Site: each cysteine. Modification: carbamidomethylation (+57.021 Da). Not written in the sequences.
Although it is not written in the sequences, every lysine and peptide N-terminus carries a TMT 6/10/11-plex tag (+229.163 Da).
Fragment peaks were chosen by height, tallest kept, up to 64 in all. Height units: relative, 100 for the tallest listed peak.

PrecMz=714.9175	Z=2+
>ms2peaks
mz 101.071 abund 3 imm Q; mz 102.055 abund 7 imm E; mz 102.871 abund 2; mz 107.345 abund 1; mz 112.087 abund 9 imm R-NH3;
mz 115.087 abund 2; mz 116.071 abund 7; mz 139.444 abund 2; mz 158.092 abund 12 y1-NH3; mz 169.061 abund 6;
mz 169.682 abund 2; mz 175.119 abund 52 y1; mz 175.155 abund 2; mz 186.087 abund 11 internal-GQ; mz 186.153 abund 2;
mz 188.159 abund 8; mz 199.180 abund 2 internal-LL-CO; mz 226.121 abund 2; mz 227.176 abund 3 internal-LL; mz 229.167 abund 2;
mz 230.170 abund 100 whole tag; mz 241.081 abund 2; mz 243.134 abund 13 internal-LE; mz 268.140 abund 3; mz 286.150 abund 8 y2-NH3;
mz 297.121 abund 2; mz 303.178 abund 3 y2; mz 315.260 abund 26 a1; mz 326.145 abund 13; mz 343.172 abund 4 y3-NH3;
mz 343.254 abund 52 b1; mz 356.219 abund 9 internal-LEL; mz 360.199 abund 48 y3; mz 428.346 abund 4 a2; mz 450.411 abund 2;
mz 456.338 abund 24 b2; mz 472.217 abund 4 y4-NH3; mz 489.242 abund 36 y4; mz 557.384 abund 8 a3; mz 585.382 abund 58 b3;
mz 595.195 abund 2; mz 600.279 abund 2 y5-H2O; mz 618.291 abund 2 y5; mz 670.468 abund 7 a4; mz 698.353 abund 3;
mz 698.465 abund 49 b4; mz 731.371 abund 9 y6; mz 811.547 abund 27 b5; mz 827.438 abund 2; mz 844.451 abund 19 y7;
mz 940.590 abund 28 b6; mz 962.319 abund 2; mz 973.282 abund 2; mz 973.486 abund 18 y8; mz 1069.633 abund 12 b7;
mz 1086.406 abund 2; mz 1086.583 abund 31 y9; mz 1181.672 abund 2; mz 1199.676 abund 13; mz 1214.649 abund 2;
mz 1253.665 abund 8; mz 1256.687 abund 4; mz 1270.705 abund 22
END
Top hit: LLELLEEGQR, 99%
Modified residues: only the fixed ones; Calculated mass: 1427.8187 Da; Intensity explained: 85%; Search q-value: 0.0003; From protein: Tyrosine-protein kinase JAK3 (JAK3, P52333); Location: 1050-1059; Protein's organism: Homo sapiens; Stretches of unproven order: none

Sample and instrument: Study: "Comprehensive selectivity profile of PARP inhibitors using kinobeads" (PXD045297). Taxon: Homo sapiens. The sample: material: lysate mix of HEK293, K-562, HepG2 cells and placenta; method: kinobeads pull-down, TMT labelled. Protein cleavage by trypsin.